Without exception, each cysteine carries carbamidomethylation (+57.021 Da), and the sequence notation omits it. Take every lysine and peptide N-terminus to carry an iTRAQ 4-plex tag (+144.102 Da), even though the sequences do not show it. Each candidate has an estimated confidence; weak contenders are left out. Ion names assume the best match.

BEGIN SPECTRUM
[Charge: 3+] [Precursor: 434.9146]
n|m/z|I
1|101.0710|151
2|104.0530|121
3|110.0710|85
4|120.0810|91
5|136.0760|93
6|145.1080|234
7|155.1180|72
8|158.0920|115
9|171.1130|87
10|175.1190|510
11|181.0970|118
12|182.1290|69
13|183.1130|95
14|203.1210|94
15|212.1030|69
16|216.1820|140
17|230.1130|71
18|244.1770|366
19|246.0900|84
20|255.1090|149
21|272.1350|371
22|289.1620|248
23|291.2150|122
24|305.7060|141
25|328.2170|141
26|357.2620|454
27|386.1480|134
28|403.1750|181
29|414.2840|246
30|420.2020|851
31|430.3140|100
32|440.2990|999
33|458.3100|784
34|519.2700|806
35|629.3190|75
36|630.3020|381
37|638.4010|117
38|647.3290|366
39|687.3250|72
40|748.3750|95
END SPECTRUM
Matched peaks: 175.1190 y1, 289.1620 y2, 420.2020 y3, 519.2700 y4, 647.3290 y5, 748.3750 y6, 244.1770 b1, 357.2620 b2, 458.3100 b3, 158.0920 y1-NH3, 272.1350 y2-NH3, 403.1750 y3-NH3, 630.3020 y5-NH3, 440.2990 b3-H2O, 638.4010 b5-H2O, 216.1820 a1, 430.3140 a3, 212.1030 int TQ-H2O, 230.1130 int TQ, 246.0900 int MN, 101.0710 imm Q, 104.0530 imm M, 145.1080 intact tag
Leading candidate: VLTPTQVMNR (secure, 99%)
Mods: only the fixed ones
Calculated monoisotopic mass: 1301.7247 Da
Mass error: -2.1 ppm
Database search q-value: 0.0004
Stretches of unproven order: none

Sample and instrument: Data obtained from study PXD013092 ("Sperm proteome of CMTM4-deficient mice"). This sample is of Mus musculus origin. Experimental condition: material: sperm; itraq mix: Cmtm4 knockout and wild type. The protease here was trypsin. The mass spectrometer was Q Exactive.